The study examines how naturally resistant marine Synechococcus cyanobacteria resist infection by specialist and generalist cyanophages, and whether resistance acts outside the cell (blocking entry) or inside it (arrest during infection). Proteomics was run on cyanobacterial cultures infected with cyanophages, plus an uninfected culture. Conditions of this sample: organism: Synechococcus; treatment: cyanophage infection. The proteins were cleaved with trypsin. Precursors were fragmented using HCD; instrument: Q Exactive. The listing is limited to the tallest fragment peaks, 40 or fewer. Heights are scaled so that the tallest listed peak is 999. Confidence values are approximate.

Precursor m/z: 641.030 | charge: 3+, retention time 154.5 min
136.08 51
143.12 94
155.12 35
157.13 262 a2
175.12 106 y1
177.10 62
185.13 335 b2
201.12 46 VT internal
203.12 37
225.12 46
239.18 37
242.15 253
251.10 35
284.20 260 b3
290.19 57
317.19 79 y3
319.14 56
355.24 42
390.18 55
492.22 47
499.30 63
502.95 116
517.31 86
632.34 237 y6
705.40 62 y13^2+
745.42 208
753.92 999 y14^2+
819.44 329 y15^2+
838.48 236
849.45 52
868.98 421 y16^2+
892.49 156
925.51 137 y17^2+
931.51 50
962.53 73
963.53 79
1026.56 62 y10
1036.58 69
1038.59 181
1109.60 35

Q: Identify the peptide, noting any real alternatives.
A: AIVMPNLRPPVTTVDAAR
How sure: 0.99